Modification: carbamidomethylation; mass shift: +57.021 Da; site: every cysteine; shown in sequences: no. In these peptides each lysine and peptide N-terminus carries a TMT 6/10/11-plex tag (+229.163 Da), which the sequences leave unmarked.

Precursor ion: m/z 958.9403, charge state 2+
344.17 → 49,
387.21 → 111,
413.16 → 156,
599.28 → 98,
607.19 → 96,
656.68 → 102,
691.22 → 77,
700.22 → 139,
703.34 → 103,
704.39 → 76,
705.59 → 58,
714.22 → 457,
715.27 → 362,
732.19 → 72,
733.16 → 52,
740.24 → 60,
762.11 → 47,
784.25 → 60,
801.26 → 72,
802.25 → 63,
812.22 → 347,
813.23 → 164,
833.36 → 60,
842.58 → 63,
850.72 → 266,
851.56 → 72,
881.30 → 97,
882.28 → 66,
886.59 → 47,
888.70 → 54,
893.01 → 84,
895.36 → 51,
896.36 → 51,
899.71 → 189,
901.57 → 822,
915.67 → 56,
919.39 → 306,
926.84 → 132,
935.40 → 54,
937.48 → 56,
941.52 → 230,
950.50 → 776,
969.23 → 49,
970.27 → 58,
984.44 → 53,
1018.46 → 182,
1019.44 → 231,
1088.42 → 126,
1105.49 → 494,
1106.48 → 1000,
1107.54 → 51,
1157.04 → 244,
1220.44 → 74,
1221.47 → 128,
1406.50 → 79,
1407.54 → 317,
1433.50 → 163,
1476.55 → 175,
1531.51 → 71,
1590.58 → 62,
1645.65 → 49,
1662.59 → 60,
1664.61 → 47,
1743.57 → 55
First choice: NS(ph)WDSPAFSNDVIR (confidence 0.99)
Elemental formula: C78[13C]4H123N21[15N]O29P; Error: -0.4 ppm; Protein match: IQ motif and SEC7 domain-containing protein 1 (IQSEC1, Q6DN90); Position in protein: 511-524; Taxon: Homo sapiens; Precursor neutral mass: 1915.866 Da; Order not fixed by the main ion series: P6-F8, S9-D11, V12-R14
What each peak is:
- 387.21: y3
- 703.34: y6
- 1018.46: y9
- 1105.49: y10
- 1220.44: y11
- 1406.50: y12
- 344.17: b1
- 812.22: b4
- 833.36: y7-NH3
- 1088.42: y10-NH3
- 413.16: b2-H3PO4
- 714.22: b4-H3PO4
- 801.26: b5-H3PO4
- 881.30: b5-H2O
- 1531.51: b12-H3PO4
- 784.25: a4
- 599.28: b3-H3PO4 or y5-NH3
- 813.23: b4 iso1

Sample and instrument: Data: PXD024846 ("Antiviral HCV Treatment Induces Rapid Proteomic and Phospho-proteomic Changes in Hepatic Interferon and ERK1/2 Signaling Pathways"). Species sampled: Homo sapiens. Sample details: material: liver biopsy; clinical group: chronic hepatitis C virus infection; treatment: before and after direct-acting antiviral therapy mixed in TMT plex. Instrument | Orbitrap Fusion. Fragment m/z values are accurate only to about 0.5.